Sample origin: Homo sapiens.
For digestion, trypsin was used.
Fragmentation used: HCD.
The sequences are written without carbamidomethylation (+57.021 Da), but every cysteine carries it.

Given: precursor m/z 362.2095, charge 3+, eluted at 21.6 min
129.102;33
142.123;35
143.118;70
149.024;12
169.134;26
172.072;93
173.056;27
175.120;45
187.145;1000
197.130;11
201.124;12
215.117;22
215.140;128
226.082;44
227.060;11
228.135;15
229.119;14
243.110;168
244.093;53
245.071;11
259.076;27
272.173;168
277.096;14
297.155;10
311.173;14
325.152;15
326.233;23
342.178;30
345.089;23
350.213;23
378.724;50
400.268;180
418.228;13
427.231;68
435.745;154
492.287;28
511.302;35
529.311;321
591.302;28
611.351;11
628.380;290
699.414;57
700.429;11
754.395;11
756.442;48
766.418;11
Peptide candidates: {"TLNGAVEKPR": "99%"}
PTMs: none
Calculated mass: 1083.6037 Da
Error: +2.8 ppm
Organism: Homo sapiens
Observed mass: 1083.607 Da
Order not fixed by the main ion series: none
Assigned peaks: 175.12 -> y(1) | 272.17 -> y(2) | 400.27 -> y(3) | 529.31 -> y(4) | 628.38 -> y(5) | 699.41 -> y(6) | 350.21 -> y(6)++ | 756.44 -> y(7) | 378.72 -> y(7)++ | 435.75 -> y(8)++ | 492.29 -> y(9)++ | 215.14 -> b(2) | 511.30 -> y(4)-H2O | 611.35 -> y(5)-NH3 | 427.23 -> y(8)-NH3++ | 197.13 -> b(2)-H2O | 311.17 -> b(3)-H2O | 187.15 -> a(2) | 172.07 -> internal NG | 201.12 -> internal VE-CO | 228.14 -> internal LN | 229.12 -> internal VE | 243.11 -> internal NGA | 342.18 -> internal NGAV